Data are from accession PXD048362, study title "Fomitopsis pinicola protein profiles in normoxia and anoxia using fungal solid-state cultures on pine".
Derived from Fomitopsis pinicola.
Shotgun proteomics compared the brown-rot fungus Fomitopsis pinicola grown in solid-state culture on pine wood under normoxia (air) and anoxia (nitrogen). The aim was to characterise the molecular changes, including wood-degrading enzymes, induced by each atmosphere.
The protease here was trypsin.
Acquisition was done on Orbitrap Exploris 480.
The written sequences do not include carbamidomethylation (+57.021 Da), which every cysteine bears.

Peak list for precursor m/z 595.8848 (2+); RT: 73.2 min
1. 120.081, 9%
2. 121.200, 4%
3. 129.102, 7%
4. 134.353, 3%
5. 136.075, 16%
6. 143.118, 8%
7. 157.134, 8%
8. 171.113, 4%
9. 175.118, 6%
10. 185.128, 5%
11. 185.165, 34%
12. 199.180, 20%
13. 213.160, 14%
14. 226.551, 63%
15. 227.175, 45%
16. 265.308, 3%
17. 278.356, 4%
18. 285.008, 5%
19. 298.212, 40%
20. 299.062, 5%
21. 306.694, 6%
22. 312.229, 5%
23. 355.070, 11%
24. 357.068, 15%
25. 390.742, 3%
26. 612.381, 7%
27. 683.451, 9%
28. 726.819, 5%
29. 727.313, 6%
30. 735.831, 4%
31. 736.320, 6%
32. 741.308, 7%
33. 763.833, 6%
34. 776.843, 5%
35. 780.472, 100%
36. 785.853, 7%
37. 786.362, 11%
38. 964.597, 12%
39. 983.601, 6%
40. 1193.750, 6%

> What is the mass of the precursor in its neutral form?
It is 1189.755 Da, since (m/z − 1.00728) × 2 gives that value.

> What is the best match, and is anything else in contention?
LLAIPAPLVQR
Reliability: 0.99
Could also be: none in contention

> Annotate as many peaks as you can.
157.134  int(LA-CO)
175.118  y(1)+
185.128  int(LA)
185.165  int(LV-CO)
199.180  a(2)+
213.160  int(LV)
227.175  b(2)+
298.212  b(3)+
306.694  y(5)++
390.742  y(7)++
612.381  y(5)+
780.472  y(7)+
964.597  y(9)+

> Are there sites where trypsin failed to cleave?
None present.

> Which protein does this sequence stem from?
GMP synthase [glutamine-hydrolyzing] (FOMPIDRAFT_1161212, S8E9L4, Fomitopsis schrenkii), residues 404 to 414.

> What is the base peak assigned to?
The peak at m/z 780.472 is assigned to y(7)+, which represents the last 7 residues (PAPLVQR), charge 1+.